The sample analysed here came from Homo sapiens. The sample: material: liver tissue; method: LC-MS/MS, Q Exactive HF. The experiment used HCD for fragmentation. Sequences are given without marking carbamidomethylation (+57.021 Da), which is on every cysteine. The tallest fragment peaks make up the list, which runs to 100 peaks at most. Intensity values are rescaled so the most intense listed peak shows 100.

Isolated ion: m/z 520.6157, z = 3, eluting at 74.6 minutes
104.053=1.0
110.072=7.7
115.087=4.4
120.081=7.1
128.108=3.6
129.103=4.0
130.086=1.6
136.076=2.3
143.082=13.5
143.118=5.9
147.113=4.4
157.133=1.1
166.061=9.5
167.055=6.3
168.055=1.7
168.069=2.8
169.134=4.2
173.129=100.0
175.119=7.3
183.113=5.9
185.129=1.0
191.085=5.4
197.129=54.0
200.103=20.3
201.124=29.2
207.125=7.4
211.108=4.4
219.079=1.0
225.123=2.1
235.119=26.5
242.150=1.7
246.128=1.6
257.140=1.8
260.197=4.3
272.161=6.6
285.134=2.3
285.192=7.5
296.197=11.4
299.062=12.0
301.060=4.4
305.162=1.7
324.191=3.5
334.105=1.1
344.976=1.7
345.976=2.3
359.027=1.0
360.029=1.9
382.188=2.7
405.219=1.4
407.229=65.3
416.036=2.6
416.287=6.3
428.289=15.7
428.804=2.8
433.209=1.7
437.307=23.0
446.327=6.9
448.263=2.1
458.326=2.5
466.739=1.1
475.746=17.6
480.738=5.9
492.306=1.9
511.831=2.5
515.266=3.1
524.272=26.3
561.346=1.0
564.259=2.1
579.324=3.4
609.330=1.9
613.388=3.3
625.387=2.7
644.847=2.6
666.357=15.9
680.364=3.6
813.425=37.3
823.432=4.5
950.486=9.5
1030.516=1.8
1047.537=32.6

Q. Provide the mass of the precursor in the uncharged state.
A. (m/z − 1.00728) × 3 = 1558.825 Da.

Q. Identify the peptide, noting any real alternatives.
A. SLAAGLPHFSSGIFR (almost certain, 99%)

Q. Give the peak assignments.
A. 173.129: a2, 813.425: y7, 1047.537: y9, 201.124: b2, 235.119: int PH, 524.272: y9^2, 200.103: int AAG, 475.746: y8^2, 666.357: y6, 143.082: int AA, 950.486: y8, 110.072: Imm-H, 207.125: int PH-CO, 175.119: y1, 120.081: Imm-F, 272.161: b3, 183.113: b2-H2O, 115.087: int AA-CO, 680.364: y13^2, 579.324: y5, 515.266: y9-H2O^2, 382.188: int PHF, 644.847: y12^2, 285.134: int HF, 609.330: y11^2, 257.140: int HF-CO, 1030.516: y9-NH3, 305.162: y2-NH3, 242.150: int AGL, 157.133: int LA-CO, 466.739: y8-H2O^2, 185.129: int LA

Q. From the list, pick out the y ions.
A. y1, y5, y6, y7, y8, y9, y11, y12 and y13.

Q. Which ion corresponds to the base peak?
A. Assignment for m/z 173.129: a2, i.e. the first 2 residues (SL), charge 1+, minus CO.

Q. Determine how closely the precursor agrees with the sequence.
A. The m/z should be 520.6158 in theory, so the error is -0.2 ppm.